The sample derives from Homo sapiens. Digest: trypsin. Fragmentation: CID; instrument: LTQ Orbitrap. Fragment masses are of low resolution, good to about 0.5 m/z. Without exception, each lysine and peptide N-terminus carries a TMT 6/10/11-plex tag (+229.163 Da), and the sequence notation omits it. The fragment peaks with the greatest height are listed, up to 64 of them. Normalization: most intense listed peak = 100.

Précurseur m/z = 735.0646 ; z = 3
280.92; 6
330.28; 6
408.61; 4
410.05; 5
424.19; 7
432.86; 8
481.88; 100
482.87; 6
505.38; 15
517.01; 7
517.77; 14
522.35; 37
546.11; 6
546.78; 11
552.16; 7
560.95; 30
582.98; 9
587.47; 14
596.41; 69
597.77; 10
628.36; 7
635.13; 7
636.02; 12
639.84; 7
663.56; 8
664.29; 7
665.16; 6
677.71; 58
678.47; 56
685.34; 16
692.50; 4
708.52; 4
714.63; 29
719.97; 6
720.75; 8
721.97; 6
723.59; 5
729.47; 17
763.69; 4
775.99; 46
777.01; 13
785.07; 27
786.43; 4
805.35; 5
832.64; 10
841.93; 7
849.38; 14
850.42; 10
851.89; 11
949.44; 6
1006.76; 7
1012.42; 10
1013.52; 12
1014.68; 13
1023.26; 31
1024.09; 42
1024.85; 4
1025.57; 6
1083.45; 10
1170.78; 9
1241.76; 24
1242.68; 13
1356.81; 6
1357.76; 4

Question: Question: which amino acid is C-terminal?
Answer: Arginine, written R.

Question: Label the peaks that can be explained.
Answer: 522.35 [y4]; 849.38 [y7 +LTL]; 1012.42 [y8 +Y]; 1083.45 [y9 +A]; 1170.78 [y10 +S]; 1241.76 [y11 +A]; 1356.81 [y12 +D]; 587.47 [b1 +K]; 481.88 [b4^2+ +MED]; 517.77 [b5^2+ +A]; 560.95 [b6^2+ +S]; 596.41 [b7^2+ +A]; 677.71 [b8^2+ +Y]; 785.07 [b10^2+ +LT]; 505.38 [y4-17]; 775.99 [b10-18^2+]; 832.64 [b11-18^2+ or y7-17]; 729.47 [precursor-18^3+]; 850.42 [y7 iso1]; 1242.68 [y11 iso1]; 1357.76 [y12 iso1]

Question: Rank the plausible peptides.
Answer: KMEDASAYLTLPSYR (prob. 99%)

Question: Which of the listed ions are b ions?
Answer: b1, b4, b5, b6, b7, b8 and b10.